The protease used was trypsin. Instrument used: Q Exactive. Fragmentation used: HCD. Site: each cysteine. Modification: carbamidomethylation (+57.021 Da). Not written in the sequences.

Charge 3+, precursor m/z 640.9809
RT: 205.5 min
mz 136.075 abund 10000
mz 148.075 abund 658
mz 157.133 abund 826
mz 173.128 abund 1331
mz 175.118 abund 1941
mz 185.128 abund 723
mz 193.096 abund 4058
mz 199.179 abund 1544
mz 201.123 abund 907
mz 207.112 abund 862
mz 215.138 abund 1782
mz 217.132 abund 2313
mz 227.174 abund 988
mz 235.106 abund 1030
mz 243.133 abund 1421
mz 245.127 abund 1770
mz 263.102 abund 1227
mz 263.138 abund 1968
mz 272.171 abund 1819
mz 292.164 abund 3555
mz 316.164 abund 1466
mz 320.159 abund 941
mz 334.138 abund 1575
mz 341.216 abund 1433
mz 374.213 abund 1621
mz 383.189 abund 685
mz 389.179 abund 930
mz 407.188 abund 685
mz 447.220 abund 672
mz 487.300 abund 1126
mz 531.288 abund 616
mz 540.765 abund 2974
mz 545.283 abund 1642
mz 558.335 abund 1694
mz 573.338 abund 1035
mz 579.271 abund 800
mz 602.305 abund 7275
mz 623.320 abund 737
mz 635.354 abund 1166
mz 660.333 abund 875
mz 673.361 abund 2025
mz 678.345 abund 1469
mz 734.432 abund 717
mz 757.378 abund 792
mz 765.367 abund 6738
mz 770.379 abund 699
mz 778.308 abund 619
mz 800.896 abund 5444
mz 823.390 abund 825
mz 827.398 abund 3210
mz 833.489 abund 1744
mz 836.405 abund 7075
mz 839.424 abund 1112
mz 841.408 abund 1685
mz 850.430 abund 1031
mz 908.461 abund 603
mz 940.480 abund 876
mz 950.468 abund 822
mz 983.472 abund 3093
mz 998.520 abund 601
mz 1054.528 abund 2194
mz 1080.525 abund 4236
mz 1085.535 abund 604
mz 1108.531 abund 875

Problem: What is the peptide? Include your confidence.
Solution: VGYSSLAYPFAYGCIPR (confident)

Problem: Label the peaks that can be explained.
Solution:
Y immonium 136.075
internal-LA-28 157.133
internal-SL-28 173.128
y(1) 175.118
internal-LA 185.128
internal-SL 201.123
internal-AY-28 207.112
internal-PF-28 217.132
internal-AY 235.106
internal-PF 245.127
y(2) 272.171
a(3) 292.164
internal-PFA 316.164
b(3) 320.159
y(6)^2 383.189
b(4)-18 389.179
b(4) 407.188
y(9)^2 540.765
y(4) 545.283
y(5) 602.305
b(7)-18 660.333
b(7) 678.345
y(6) 765.367
b(8)-18 823.390
y(7) 836.405
b(8) 841.408
y(8) 983.472
y(9) 1080.525
b(10) 1085.535

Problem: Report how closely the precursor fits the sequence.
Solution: The theoretical m/z is 640.9819, which gives an error of -1.6 ppm.

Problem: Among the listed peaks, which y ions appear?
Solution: y1, y2, y4, y5, y6, y7, y8 and y9.

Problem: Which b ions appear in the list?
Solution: b3, b4, b7, b8 and b10.